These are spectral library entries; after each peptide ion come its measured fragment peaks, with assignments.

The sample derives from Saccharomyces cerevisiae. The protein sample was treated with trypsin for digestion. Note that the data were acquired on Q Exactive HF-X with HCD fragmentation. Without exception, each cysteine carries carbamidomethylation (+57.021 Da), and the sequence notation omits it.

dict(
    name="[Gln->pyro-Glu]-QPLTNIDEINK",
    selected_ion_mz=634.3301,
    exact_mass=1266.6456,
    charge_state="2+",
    mz=[92.519,120.081,127.671,128.107,129.102,130.064,136.075,141.102,147.113,169.097,173.129,187.143,201.123,209.092,215.140,215.499,216.098,261.155,284.124,404.931,405.214,420.230,423.224,503.285,533.746,598.875,600.849,616.887,618.306,618.870,647.264,731.392,845.437,898.385,969.424,1066.475],
    intensity=[15,32,15,19,44,14,24,36,28,32,82,21,45,40,20,85,18,43,30,15,19,22,18,21,100,49,14,41,47,30,16,34,29,50,38,32],
    ann=["","","","","y1-H2O","","","","y1","","","","","b2","","","","y2","","","b4-H2O","","b4","y4","","","","","y5","","","y6","y7","","",""]
)
P(correct): 99%

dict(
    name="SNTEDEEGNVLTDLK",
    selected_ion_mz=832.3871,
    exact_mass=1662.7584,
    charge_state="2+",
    mz=[118.627,129.102,130.087,147.113,157.060,161.091,167.056,169.455,202.082,213.089,221.084,221.129,225.042,231.097,239.095,257.064,260.197,269.966,285.009,285.120,299.062,300.146,303.130,323.168,346.124,355.069,359.027,369.141,375.224,397.135,404.613,415.037,432.173,474.254,476.272,529.191,589.356,600.293,659.221,688.426,722.667,802.464,814.367,859.488,962.078,988.528,1117.569,1232.618,1232.892,1233.596,1361.631,1462.665,1463.679],
    intensity=[9,19,14,34,12,10,16,9,87,16,14,24,11,22,38,71,42,10,13,34,49,18,33,10,14,100,17,11,33,17,12,13,10,23,70,11,53,12,13,14,13,16,13,78,11,45,33,70,18,44,39,14,16],
    ann=["","y1-H2O","y1-NH3","y1","","","","","b2","int. TE-H2O","","","","int. TE","","","y2","","","b3-H2O","","","b3","","int. TED","","","","y3","","","","b4","","y4","b5-H2O","y5","","b6-NH3","y6","","y7","","y8","","y9","y10","","","","y12","",""]
)
P(correct): 99%